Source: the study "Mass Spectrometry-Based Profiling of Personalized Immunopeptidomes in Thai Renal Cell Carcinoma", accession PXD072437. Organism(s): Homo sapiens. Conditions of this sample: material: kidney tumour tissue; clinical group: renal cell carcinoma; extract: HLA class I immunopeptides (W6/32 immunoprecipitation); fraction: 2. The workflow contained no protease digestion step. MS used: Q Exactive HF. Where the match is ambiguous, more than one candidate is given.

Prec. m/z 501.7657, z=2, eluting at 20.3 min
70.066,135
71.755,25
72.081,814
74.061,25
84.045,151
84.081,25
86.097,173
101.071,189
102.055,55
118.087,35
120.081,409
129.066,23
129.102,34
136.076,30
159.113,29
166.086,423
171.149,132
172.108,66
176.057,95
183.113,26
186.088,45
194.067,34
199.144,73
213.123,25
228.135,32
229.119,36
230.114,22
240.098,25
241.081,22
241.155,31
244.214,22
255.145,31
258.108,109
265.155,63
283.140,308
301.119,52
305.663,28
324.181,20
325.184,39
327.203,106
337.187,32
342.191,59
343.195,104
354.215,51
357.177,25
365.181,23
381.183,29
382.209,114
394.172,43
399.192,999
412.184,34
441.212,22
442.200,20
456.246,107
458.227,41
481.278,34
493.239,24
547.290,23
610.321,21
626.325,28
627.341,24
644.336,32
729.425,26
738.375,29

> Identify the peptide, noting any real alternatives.
VVQEPGQVF
Match probability: 0.99

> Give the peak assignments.
immonium P (70.066), immonium V (72.081), immonium E-H2O (84.045), immonium Q (101.071), immonium E (102.055), immonium F (120.081), y1 (166.086), a2 (171.149), b2 (199.144), y2 (265.155), internal-PGQ (283.140), b3 (327.203), internal-VQE (357.177), internal-PGQV (382.209), internal-QEPG (412.184), b4 (456.246), y5 (547.290), b6 (610.321), b7 (738.375)

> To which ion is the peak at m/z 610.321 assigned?
Peak m/z 610.321 -> b6: the first 6 residues (VVQEPG), charge 1+.

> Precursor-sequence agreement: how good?
Referenced to the computed m/z of 501.7664, the error is -1.3 ppm.

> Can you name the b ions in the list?
b2, b3, b4, b6 and b7.

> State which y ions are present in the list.
y1, y2 and y5.